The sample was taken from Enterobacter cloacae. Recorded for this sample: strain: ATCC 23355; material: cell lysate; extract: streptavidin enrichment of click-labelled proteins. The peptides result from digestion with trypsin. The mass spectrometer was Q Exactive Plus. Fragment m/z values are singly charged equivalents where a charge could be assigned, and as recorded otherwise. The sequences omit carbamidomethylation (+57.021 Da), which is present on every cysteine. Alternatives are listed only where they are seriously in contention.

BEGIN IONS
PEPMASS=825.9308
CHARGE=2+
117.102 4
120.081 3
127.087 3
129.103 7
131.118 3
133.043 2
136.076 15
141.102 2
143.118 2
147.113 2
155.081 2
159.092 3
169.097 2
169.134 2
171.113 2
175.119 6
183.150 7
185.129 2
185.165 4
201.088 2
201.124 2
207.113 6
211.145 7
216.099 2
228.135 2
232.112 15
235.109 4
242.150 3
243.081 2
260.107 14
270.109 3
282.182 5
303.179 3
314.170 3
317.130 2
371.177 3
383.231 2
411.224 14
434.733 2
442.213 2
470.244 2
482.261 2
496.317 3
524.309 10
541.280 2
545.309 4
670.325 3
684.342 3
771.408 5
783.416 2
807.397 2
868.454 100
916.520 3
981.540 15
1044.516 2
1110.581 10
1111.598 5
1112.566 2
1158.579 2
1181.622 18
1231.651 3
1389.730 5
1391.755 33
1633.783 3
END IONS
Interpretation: VCPLAELPPEIEQR
Confidence in the match: 0.99
Modified residues: only the fixed ones | Elemental formula: C72H119N19O23S | Monoisotopic mass: 1649.8447 Da | Precursor error: +1.4 ppm | Backbone bonds with an ion: 9 of 13 | Stretches of unproven order: V1-C2, P3-L4, P9-E10, I11-E12
Peak assignments:
175.119  y1
303.179  y2
545.309  y4
771.408  y6
868.454  y7
434.733  y7^2
981.540  y8
1110.581  y9
1181.622  y10
1391.755  y12
260.107  b2
470.244  b4
541.280  b5
670.325  b6
783.416  b7
482.261  y8-18^2
232.112  a2
183.150  internal PL-28
185.129  internal LA
201.088  internal AE
211.145  internal PL
282.182  internal PLA
314.170  internal LAE
371.177  internal CPL
411.224  internal PLAE
442.213  internal CPLA
524.309  internal PLAEL
133.043  imm(C(cam))